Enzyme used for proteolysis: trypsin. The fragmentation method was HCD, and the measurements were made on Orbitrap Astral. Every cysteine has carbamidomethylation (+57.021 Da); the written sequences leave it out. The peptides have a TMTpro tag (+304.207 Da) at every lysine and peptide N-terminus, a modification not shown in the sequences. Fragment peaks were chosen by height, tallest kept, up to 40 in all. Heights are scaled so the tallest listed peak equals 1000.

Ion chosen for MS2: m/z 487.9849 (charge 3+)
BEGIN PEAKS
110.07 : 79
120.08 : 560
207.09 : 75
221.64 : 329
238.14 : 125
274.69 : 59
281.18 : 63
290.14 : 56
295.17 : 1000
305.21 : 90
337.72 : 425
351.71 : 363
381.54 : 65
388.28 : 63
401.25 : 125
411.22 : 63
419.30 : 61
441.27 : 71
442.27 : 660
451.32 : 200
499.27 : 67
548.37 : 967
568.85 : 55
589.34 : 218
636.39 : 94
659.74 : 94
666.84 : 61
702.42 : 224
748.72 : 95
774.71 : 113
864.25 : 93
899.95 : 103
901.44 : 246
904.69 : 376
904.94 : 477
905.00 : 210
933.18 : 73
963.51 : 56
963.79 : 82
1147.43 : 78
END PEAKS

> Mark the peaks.
451.32 y1 +K, 548.37 y2 +P, 274.69 y2(2+), 442.27 b1 +H, 221.64 b1(2+), 589.34 b2 +F, 295.17 b2(2+), 702.42 b3 +L, 351.71 b3(2+), 401.25 b4(2+) +V, 110.07 imm. H, 120.08 imm. F, 305.21 tag ion

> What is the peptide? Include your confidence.
HFLVIPK
Match probability: 95%

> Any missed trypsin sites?
None were missed.

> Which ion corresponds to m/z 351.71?
At m/z 351.71 the ion is b3(2+), which denotes the first 3 residues (HFL), charge 2+.

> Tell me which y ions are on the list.
y1 and y2.

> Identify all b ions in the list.
b1, b2, b3 and b4.